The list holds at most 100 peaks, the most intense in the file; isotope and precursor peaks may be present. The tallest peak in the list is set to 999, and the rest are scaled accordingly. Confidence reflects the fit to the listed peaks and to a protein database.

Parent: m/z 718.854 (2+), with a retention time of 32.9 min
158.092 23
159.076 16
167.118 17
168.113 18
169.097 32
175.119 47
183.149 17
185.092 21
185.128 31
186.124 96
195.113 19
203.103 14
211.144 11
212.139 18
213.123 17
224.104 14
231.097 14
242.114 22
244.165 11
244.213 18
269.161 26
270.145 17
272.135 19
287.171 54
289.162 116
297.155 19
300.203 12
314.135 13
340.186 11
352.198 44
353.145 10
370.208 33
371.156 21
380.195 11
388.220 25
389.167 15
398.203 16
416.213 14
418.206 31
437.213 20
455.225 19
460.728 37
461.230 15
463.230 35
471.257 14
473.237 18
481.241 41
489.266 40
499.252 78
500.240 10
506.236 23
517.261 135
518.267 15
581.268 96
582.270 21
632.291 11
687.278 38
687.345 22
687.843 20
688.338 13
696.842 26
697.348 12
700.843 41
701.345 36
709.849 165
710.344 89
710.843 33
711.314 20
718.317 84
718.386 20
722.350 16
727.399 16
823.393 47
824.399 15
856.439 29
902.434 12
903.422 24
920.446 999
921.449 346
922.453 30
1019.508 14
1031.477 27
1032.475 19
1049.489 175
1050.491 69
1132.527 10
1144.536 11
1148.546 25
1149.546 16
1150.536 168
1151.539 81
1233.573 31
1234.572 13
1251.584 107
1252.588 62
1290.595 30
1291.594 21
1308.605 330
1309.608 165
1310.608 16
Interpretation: KGTTEPIEYEGGR (99%)
Modified residues: none | Formula: C61H97N17O23 | Monoisotopic mass: 1435.6943 Da | Backbone bonds with an ion: 11 of 12 | From protein: protein disulfide-isomerase (EHI_071590, C4MB38) | Position in protein: 130-142 | Measured neutral mass: 1435.693 Da | Residues the ladder does not order: none
Explained peaks:
ion	m/z
y1+	175.12
y3+	289.16
y4+	418.21
y5+	581.27
y7+	823.39
y8+	920.45
y8++	460.73
y9+	1049.49
y10+	1150.54
y11+	1251.58
y12+	1308.61
b2+	186.12
b3+	287.17
b4+	388.22
b5+	517.26
b7+	727.40
b8+	856.44
b9+	1019.51
b10+	1148.55
y1-NH3+	158.09
y3-NH3+	272.14
y8-H2O+	902.43
y8-NH3+	903.42
y9-H2O+	1031.48
y10-H2O+	1132.53
y11-H2O+	1233.57
y12-H2O+	1290.60
b2-H2O+	168.11
b2-NH3+	169.10
b3-H2O+	269.16
b3-NH3+	270.15
b4-H2O+	370.21
b5-H2O+	499.25
b5-NH3+	500.24
a5+	489.27
precursor-H2O++	709.85
int(GT)	159.08
int(PI-CO)	183.15
int(TT-H2O)	185.09
int(TT)	203.10
int(PI)	211.14
int(TE)	231.10
int(EPI)	340.19
int(GTTE)	389.17
int(PIEYE)	632.29
y8++ iso1	461.23
b5+ iso1	518.27
y5+ iso1	582.27
precursor-H2O++ iso1	710.34
precursor-H2O++ iso2	710.84
y7+ iso1	824.40
y8+ iso1	921.45
y8+ iso2	922.45
y9-H2O+ iso1	1032.48
y9+ iso1	1050.49
b10+ iso1	1149.55
y10+ iso1	1151.54
y11-H2O+ iso1	1234.57
y11+ iso1	1252.59
y12-H2O+ iso1	1291.59
y12+ iso1	1309.61
y12+ iso2	1310.61

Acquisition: Sample source (organism): Entamoeba histolytica HM-1:IMSS. Experimental condition: strain: HM-1:IMSS; material: trophozoites; genotype: empty vector (pEhEx-HA mock); treatment: DSP crosslinking; medium: BIS medium; extract: anti-HA co-immunoprecipitation eluate. Digestion protease: trypsin. Instrument of acquisition: Orbitrap Fusion Lumos.